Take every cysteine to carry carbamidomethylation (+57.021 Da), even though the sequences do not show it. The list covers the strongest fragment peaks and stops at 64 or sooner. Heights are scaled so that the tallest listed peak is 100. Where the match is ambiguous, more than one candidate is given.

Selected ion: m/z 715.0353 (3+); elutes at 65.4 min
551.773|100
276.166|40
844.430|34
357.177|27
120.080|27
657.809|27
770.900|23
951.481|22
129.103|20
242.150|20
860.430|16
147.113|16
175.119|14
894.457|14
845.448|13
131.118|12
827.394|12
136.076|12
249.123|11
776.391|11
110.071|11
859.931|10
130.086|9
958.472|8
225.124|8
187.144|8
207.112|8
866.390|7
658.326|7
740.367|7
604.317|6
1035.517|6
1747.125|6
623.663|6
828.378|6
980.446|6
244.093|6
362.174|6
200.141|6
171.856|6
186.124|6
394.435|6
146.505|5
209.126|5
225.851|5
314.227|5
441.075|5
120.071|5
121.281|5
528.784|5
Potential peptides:
1) LQDVFLLPDPSGQWRDTR 90%
Matched intensity: 53%; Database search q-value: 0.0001; Observed mass: 2142.084 Da
Peak assignments:
551.773|100 "y9++"
276.166|40 "y2"
844.430|34 "y14++"
357.177|27 "b3"
120.080|27 "immonium F"
657.809|27 "y11++"
770.900|23 "y13++"
951.481|22 "y16++"
129.103|20 "?"
242.150|20 "b2"
860.430|16 "?"
147.113|16 "?"
175.119|14 "y1"
894.457|14 "?"
845.448|13 "?"
131.118|12 "?"
827.394|12 "?"
136.076|12 "?"
249.123|11 "?"
776.391|11 "?"
110.071|11 "?"
859.931|10 "?"
130.086|9 "?"
958.472|8 "?"
225.124|8 "b2-NH3"
187.144|8 "?"
207.112|8 "?"
866.390|7 "?"
658.326|7 "?"
740.367|7 "?"
604.317|6 "?"
1035.517|6 "?"
1747.125|6 "?"
623.663|6 "?"
828.378|6 "?"
980.446|6 "?"
244.093|6 "internal QD"
362.174|6 "internal DVF"
200.141|6 "?"
171.856|6 "?"
186.124|6 "?"
394.435|6 "?"
146.505|5 "?"
209.126|5 "?"
225.851|5 "?"
314.227|5 "?"
441.075|5 "?"
120.071|5 "?"
121.281|5 "?"
528.784|5 "?"

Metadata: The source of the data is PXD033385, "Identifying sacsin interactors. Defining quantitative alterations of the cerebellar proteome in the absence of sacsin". Species listed for the study: Homo sapiens and Mus musculus. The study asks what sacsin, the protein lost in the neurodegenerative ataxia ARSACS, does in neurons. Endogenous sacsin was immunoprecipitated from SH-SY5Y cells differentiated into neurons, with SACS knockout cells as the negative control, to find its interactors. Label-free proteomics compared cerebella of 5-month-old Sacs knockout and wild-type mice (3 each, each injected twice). Sample details: strain: C57BL/6; material: cerebellum; genotype: Sacs knockout; extract: whole tissue lysate (8 M urea); method: Orbitrap Exploris 480. Peptides were produced with trypsin as the protease. Fragmented by HCD.